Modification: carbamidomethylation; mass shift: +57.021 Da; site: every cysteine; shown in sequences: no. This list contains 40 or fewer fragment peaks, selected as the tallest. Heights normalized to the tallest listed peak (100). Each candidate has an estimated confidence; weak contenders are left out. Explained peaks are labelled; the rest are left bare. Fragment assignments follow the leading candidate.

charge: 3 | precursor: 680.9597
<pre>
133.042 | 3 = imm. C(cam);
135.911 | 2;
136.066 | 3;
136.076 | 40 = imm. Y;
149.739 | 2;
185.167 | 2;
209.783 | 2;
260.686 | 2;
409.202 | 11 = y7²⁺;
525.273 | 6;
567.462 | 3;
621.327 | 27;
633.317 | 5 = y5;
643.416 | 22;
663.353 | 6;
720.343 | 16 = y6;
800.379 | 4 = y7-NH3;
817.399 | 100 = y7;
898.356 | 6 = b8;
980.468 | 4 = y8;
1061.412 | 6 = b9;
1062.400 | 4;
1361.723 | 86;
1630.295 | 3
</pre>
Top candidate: GVDHNQSCYYPSCIANR, probability 0.90
Precursor error: -0.3 ppm
Intensity explained: 53%
Bonds covered: 5 of 16
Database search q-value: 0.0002
Measured neutral mass: 2039.857 Da
Stretches of unproven order: G1-C8, C13-R17

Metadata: The study covers Spodoptera frugiperda and Trichoplusia ni. Conditions of this sample: strain: High Five; material: cells; extract: tryptic peptides, high pH reversed-phase prefractionated; method: MaxQuant Andromeda peak list, HCD FTMS. Enzymatic digestion was performed using trypsin. The software merged each recognised isotope cluster into one peak at charge 1.